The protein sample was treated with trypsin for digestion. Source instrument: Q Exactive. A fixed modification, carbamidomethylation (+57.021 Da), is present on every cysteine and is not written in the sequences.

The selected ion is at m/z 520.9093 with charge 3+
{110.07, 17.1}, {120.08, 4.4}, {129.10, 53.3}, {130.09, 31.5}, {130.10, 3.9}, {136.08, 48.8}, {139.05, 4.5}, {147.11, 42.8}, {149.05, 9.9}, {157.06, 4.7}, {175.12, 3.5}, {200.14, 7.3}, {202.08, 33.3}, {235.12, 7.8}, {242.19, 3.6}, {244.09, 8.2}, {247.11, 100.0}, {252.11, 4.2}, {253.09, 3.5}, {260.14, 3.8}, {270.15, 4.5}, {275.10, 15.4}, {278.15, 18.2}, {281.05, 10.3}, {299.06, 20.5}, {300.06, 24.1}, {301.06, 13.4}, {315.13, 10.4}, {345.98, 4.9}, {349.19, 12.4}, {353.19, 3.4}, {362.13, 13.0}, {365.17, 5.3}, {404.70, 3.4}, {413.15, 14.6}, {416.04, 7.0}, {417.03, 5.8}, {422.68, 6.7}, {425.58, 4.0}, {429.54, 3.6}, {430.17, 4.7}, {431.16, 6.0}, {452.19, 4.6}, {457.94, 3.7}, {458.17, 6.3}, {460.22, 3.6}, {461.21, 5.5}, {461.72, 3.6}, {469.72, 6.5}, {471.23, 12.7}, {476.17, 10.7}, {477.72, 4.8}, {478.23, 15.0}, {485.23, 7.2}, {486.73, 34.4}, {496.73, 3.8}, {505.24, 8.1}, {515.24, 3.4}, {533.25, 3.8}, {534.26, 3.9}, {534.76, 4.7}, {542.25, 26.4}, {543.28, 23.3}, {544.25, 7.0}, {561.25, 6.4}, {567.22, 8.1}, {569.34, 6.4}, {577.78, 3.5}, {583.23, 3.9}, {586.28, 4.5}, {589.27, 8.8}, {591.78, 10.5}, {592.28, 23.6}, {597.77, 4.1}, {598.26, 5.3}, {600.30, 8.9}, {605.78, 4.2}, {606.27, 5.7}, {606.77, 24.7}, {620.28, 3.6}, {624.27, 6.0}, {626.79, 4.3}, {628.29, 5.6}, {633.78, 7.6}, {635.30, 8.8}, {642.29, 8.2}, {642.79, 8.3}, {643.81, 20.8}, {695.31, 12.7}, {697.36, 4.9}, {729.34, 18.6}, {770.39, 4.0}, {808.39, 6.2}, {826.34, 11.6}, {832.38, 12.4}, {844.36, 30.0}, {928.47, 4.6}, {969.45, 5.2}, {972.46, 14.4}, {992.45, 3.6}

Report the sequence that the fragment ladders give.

Since the precursor at m/z 520.9093 has charge 3+, its neutral mass is 1559.706 Da.

y ions read from the C-terminal end; the starting point is water plus a proton (19.018):
y1 147.11: +128.09 = K
y2 278.15: +131.04 = M
y3 349.19: +71.04 = A
y4 478.23: +129.04 = E
y5 592.28: +114.05 = N
y6 729.34: +137.06 = H
y7 844.36: +115.02 = D
y8 972.46: +128.10 = K
What remains between the final y ion and the whole peptide (MH+)? 588.25 = an unread stretch

We read the b series from the N-terminus, starting from a proton (1.007):
b2 275.10: +274.09 = possibly C(+57.02) + N
b3 362.13: +87.03 = S
b4 476.17: +114.04 = N
b5 589.27: +113.10 = L/I
b7 832.38: +243.11 = possibly D + K, or G + W
b8 969.45: +137.07 = H

Combined: {274.09}SNLKDHNEAMK. These steps give only the mass of each gap. Each L may be isoleucine.

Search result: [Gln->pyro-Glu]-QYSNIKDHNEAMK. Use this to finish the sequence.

- [Gln->pyro-Glu]-QY: calculated 274.095, observed 274.09
The peptide's calculated mass is 1559.704 Da.

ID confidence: 0.99
Assigned peaks: 110.07: Imm-H | 129.10: y1-H2O | 130.09: y1-NH3 | 136.08: Imm-Y | 147.11: y1 | 202.08: int. SN | 242.19: int. IK | 244.09: int. NE | 247.11: a2 | 252.11: int. HN | 253.09: int. DH | 260.14: y2-H2O | 275.10: b2 | 278.15: y2 | 315.13: int. NEA | 349.19: y3 | 362.13: b3 | 365.17: y6++ | 422.68: y7++ | 429.54: y11+++ | 452.19: int. HNEA | 458.17: b4-H2O | 460.22: y4-H2O | 461.21: y4-NH3 | 476.17: b4 | 477.72: y8-H2O++ | 478.23: y4 | 485.23: b8++ | 486.73: y8++ | 515.24: precursor-NH3+++ | 533.25: b9-H2O++ | 534.26: y9-H2O++ | 534.76: y9-NH3++ | 542.25: b9++ | 543.28: y9++ | 589.27: b5 | 591.78: y10-NH3++ | 592.28: y5 | 597.77: b10-H2O++ | 598.26: b10-NH3++ | 600.30: y10++ | 606.77: b10++ | 633.78: b11-NH3++ | 635.30: y11-NH3++ | 642.29: b11++ | 642.79: b11++ M+1 | 643.81: y11++ | 729.34: y6 | 826.34: y7-H2O | 832.38: b7 | 844.36: y7 | 969.45: b8 | 972.46: y8